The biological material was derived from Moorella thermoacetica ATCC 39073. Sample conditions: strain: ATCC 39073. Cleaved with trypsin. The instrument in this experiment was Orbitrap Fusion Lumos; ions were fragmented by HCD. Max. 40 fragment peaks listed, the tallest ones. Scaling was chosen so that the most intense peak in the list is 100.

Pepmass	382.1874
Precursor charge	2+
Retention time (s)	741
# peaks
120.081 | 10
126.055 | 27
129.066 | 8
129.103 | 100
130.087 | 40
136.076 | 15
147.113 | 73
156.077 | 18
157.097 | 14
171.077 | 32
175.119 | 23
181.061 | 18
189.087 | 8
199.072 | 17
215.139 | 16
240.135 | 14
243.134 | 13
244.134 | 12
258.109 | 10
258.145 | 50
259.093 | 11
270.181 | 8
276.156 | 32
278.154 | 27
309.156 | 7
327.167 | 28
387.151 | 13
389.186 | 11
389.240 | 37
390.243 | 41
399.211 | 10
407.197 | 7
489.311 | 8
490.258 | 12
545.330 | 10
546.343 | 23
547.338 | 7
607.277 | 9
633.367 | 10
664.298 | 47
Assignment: VGAEEMK, 99%
Chemical formula: C31H54N8O12S
Precursor error: +2.7 ppm
Explained intensity: 40%
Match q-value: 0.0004
Observed mass: 762.360 Da
Residues the ladder does not order: A3-E4
Matched peaks: 147.113 = y1, 278.154 = y2, 407.197 = y3, 607.277 = y5, 664.298 = y6, 157.097 = b2, 130.087 = y1-NH3, 389.186 = y3-H2O, 129.103 = a2, 258.109 = int. GAE, 387.151 = int. GAEE